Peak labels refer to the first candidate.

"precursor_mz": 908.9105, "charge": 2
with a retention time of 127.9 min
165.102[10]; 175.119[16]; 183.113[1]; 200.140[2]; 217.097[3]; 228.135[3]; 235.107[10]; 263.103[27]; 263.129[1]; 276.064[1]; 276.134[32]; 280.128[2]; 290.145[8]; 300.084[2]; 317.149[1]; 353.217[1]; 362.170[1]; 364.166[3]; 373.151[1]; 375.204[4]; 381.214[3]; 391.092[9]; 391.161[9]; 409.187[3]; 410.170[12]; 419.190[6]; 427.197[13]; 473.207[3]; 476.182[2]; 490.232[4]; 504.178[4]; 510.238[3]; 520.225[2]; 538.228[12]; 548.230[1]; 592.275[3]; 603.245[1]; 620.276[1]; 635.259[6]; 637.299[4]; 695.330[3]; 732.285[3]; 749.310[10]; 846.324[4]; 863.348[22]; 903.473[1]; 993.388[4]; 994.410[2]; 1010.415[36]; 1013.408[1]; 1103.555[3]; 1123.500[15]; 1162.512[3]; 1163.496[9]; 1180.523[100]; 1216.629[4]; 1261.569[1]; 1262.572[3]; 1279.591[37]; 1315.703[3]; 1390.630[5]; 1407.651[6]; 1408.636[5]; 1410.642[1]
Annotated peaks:
| m/z | ion |
|---|---|
| 175.119 | y1 +R |
| 290.145 | y2 +D |
| 419.190 | y3 +E |
| 548.230 | y4 +E |
| 635.259 | y5 +S |
| 749.310 | y6 +N |
| 863.348 | y7 +N |
| 1010.415 | y8 +F |
| 1123.500 | y9 +L |
| 1180.523 | y10 +G |
| 1279.591 | y11 +V |
| 1407.651 | y12 +Q |
| 263.103 | b2 +FD |
| 410.170 | b3 +F |
| 538.228 | b4 +Q |
| 637.299 | b5 +V |
| 732.285 | y6-NH3 |
| 846.324 | y7-NH3 |
| 993.388 | y8-NH3 |
| 1162.512 | y10-H2O |
| 1163.496 | y10-NH3 |
| 1261.569 | y11-H2O |
| 1262.572 | y11-NH3 |
| 1390.630 | y12-NH3 |
| 695.330 | y12-H2O++ |
| 520.225 | b4-H2O |
| 620.276 | b5-NH3 |
| 235.107 | a2 |
| 510.238 | a4 |
| 200.140 | internal QV-CO |
| 228.135 | internal QV |
| 276.134 | internal FQ |
| 375.204 | internal FQV |
| 391.161 | internal DFQ |
| 490.232 | internal DFQV |
Putative IDs:
#1 FDFQVGLFNNSEEDR | 99%
Modifications: none | Mass error: +0.0 ppm | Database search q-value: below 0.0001 | Protein: Flagellin (fliC5, Q6H8R3) | Taxon: Bdellovibrio bacteriovorus | Precursor neutral mass: 1815.806 Da

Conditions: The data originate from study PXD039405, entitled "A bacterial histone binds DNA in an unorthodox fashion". Sample conditions: organism: Bdellovibrio bacteriovorus; material: cells; extract: whole cell extract; method: Q Exactive, HCD, 120 min gradient. For digestion, trypsin was used. Dissociation method: HCD.